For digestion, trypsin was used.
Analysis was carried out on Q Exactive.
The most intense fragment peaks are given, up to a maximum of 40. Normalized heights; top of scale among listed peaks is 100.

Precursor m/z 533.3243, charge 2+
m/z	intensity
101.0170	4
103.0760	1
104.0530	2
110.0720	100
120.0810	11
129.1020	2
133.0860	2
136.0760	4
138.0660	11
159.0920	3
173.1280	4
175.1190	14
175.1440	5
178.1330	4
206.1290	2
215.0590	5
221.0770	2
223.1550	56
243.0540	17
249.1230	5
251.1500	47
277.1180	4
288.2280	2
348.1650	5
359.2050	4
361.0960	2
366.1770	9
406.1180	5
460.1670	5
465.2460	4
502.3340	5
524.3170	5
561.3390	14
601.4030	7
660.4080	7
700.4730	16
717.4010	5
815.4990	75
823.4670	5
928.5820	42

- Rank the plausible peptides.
  HLDVVTLLR, confident, 99%

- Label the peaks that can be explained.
    175.1190 y1
  502.3340 y4
  601.4030 y5
  700.4730 y6
  815.4990 y7
  928.5820 y8
  251.1500 b2
  366.1770 b3
  465.2460 b4
  348.1650 b3-H2O
  223.1550 a2
  524.3170 p-H2O++
  110.0720 imm. H

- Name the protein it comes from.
  Voltage-dependent L-type calcium channel subunit alpha-1C (Cacna1c, Q01815), residues 1514 to 1522; the same sequence is also encoded elsewhere (other genes: 2).